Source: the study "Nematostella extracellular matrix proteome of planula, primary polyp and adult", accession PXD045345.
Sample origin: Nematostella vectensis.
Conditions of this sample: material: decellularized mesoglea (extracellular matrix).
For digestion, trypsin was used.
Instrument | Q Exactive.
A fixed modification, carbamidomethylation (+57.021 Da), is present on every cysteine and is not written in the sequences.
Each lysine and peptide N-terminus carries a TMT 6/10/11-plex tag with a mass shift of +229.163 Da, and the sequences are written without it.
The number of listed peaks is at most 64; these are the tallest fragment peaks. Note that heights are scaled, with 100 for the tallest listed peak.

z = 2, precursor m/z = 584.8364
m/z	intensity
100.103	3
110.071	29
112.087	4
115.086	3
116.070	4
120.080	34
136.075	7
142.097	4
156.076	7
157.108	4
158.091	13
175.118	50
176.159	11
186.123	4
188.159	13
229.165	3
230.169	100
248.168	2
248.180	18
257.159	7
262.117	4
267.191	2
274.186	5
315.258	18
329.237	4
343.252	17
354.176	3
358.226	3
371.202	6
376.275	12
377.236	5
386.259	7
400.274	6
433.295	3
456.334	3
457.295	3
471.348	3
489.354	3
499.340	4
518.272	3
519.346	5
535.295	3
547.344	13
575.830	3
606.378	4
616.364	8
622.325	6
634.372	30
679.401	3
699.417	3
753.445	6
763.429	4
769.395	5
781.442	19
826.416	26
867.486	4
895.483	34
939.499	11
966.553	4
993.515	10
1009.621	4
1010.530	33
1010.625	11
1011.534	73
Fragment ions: intact tag 230.17 | y1 175.12 | b6 895.48 | F immonium 120.08 | b4 634.37 | y7 826.42 | b5 781.44 | a1 315.26 | b1 343.25 | b3 547.34 | y1-NH3 158.09 | b4-H2O 616.36 | y2-NH3 257.16 | b2 400.27 | y3-NH3 371.20 | y5 622.33 | a5 753.45 | y2 274.19 | y6 769.40 | a3 519.35 | b5-H2O 763.43 | a4 606.38 | internal FN 262.12 | a6 867.49 | y1-H2O 157.11 | R-NH3 immonium 112.09 | parent-H2O^2+ 575.83 | y4-NH3 518.27 | y4 535.30
Assignment: LGFSFNVR (prob. 0.99)
Modifications: only the fixed ones; Elemental formula: C52[13C]4H86N13[15N]O13; Theoretical neutral mass: 1167.6603 Da; Protein: Phospholipid-transporting ATPase (NEMVEDRAFT_v1g10129, A7SJW8); Position in protein: 489-496; Taxon: Nematostella vectensis; Neutral mass: 1167.658 Da; Order not shown by the fragments: none